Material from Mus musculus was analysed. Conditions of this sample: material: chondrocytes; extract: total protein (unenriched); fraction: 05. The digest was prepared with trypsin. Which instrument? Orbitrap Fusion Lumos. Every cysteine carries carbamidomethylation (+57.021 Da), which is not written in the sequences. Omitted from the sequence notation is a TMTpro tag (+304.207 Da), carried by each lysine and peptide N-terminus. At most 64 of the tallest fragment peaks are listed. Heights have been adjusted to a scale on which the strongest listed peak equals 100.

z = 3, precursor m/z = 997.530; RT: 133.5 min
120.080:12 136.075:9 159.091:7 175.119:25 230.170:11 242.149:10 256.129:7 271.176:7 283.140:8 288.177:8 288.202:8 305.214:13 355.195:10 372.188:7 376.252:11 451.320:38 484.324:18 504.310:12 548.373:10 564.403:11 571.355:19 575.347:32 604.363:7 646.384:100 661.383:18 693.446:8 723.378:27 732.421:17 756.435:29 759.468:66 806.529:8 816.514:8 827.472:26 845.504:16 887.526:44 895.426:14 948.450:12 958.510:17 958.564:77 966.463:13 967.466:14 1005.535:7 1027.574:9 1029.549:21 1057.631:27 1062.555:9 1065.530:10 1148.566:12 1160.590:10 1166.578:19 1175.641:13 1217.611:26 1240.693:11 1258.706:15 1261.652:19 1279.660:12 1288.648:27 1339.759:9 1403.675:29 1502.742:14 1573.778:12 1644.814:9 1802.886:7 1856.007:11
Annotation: b1 at 376.252, b2 at 504.310, b3 at 575.347, b4 at 646.384, b5 at 759.468, b6 at 887.526, b7 at 958.564, b8 at 1057.631, b10 at 1258.706, b10-H2O at 1240.693, b11-H2O at 1339.759, internal AAV at 242.149, internal AVNS at 372.188, tag ion at 305.214
Peptide: AQAALQAVNSVQSGNLALAASAAAVDAGM(ox)
P(correct): 90%
Share of listed intensity explained: 38% | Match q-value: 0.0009 | Source protein: Polypyrimidine tract-binding protein 1 (Ptbp1, P17225) | Precursor neutral mass: 2989.568 Da | Specificity: one end was not made by the enzyme | Order not fixed by the main ion series: N9-S10, V11-M29